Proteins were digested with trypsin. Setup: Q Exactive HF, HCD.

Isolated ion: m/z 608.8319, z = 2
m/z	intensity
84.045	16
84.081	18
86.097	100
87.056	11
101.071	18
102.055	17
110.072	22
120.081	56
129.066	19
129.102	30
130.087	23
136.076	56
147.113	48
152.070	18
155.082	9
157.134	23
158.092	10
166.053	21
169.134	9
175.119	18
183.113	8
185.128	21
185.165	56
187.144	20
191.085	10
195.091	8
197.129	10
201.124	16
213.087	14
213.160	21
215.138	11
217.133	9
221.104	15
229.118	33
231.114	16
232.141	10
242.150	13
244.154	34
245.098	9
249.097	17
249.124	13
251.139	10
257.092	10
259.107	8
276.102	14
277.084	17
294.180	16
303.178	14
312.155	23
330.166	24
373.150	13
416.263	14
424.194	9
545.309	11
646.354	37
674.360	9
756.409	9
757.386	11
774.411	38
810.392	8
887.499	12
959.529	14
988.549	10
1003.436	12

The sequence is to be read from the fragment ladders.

The neutral mass is 1215.649 Da for the 2+ precursor at m/z 608.8319.

y series | from C-terminus | start H2O + H+ (19.018):
y1 175.119: +156.101 = R
y2 232.141: +57.022 = G
y3 303.178: +71.037 = A
y4 416.263: +113.085 = L/I
y5 545.309: +129.046 = E
y6 646.354: +101.045 = T
y7 774.411: +128.057 = Q
y8 887.499: +113.088 = L/I
y9 988.549: +101.050 = T
What remains between the final y ion and the whole peptide (MH+)? 228.11 = a gap that fits D + L/I, or E + V, or M + P (order open)

b fragments, read from the N-terminus, starting with one proton (1.007):
b2 229.118: +228.111 = a gap that fits D + L/I, or E + V, or M + P (order open)
b3 330.166: +101.048 = T

From these steps alone: [gap 228.111]TLQTELAGR. L = Leu or Ile.

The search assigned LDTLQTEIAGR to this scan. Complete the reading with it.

LD accounts for the 228.111 gap (calc. 228.111).
Total: 1215.646 Da calculated, 1215.649 Da from the precursor.

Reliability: 99%
Interpreted peaks: [(175.119, "y1"), (232.141, "y2"), (303.178, "y3"), (416.263, "y4"), (545.309, "y5"), (646.354, "y6"), (774.411, "y7"), (887.499, "y8"), (988.549, "y9"), (229.118, "b2"), (330.166, "b3"), (158.092, "y1-NH3"), (756.409, "y7-H2O"), (757.386, "y7-NH3"), (312.155, "b3-H2O"), (201.124, "a2"), (242.150, "internal IAG"), (84.045, "imm E-H2O"), (86.097, "imm L/I"), (101.071, "imm Q"), (102.055, "imm E")]